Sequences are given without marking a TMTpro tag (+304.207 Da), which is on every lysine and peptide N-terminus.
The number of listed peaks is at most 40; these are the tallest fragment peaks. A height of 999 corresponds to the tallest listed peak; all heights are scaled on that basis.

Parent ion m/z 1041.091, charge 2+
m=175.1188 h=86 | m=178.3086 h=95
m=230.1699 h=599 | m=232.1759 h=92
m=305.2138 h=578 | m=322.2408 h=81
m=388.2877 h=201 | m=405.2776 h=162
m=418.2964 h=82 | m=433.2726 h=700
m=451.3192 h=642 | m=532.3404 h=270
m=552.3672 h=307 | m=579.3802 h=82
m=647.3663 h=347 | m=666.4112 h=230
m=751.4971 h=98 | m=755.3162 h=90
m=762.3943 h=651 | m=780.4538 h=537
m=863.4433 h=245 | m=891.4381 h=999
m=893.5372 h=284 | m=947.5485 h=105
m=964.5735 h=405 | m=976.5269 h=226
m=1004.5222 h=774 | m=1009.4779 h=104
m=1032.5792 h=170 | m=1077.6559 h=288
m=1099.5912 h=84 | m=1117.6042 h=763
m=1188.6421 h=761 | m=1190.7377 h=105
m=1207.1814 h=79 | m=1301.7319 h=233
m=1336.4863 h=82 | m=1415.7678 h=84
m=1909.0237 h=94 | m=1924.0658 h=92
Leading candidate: QVDDEILAINNTK (99%)
PTMs: only the fixed ones
Elemental formula: C78[13C]14H155N19[15N]4O30
Bonds covered: 12 of 12
Observed mass: 2080.167 Da
Residues whose order the peaks leave open: none
Fragment ions:
| m/z | ion |
|---|---|
| 891.4381 | b5 |
| 1004.5222 | b6 |
| 1117.6042 | b7 |
| 1188.6421 | b8 |
| 433.2726 | b1 |
| 762.3943 | b4 |
| 451.3192 | y1 |
| 305.2138 | cleaved tag |
| 780.4538 | y4 |
| 964.5735 | y6 |
| 647.3663 | b3 |
| 552.3672 | y2 |
| 1077.6559 | y7 |
| 893.5372 | y5 |
| 532.3404 | b2 |
| 863.4433 | a5 |
| 1301.7319 | b9 |
| 666.4112 | y3 |
| 976.5269 | a6 |
| 1032.5792 | p-NH3++ |
| 405.2776 | a1 |
| 1190.7377 | y8 |
| 947.5485 | y6-NH3 |
| 1415.7678 | b10 |
| 1099.5912 | b7-H2O |

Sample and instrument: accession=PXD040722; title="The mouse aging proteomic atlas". The origin of the sample is Mus musculus. The sample: strain: C57BL/6J; genotype: wild type; mixed in run: ages 6, 15, 24 and 30 months. Peptides were generated by digestion with trypsin. What were the spectra measured on? Orbitrap Fusion Lumos.